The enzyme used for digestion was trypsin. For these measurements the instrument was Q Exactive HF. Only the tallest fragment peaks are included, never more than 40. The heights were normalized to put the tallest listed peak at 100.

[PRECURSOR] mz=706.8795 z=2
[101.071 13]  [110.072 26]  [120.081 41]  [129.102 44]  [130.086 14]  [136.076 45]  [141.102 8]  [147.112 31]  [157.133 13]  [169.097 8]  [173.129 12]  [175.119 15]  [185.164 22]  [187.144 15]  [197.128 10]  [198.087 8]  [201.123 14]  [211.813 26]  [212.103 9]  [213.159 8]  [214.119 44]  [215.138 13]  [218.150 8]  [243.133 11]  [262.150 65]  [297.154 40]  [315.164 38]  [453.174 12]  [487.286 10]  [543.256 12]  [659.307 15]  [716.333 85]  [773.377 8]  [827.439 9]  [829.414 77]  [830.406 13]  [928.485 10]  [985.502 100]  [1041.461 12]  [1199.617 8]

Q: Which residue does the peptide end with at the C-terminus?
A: It is arginine (R).

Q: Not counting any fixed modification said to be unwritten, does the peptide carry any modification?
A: Modifications to report: none.

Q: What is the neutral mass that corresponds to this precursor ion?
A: The calculation (m/z − 1.00728) × 2 returns 1411.744 Da.

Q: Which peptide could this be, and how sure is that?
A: VNTIGVIGPNADSR
How sure: secure

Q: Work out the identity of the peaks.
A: 175.12 (y1); 185.16 (VI-CO internal); 187.14 (TI-CO internal); 197.13 (TI-H2O internal); 212.10 (PN internal); 213.16 (VI internal); 214.12 (b2); 215.14 (TI internal); 262.15 (y2); 297.15 (b3-H2O); 315.16 (b3); 659.31 (y6); 716.33 (y7); 829.41 (y8); 830.41 (y8 13C); 928.49 (y9); 985.50 (y10); 1199.62 (y12)

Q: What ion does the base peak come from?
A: The peak at m/z 985.502 belongs to y10, i.e. the last 10 residues (GVIGPNADSR), charge 1+.

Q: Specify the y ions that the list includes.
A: y1, y2, y6, y7, y8, y9, y10 and y12.

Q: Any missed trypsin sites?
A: There are none.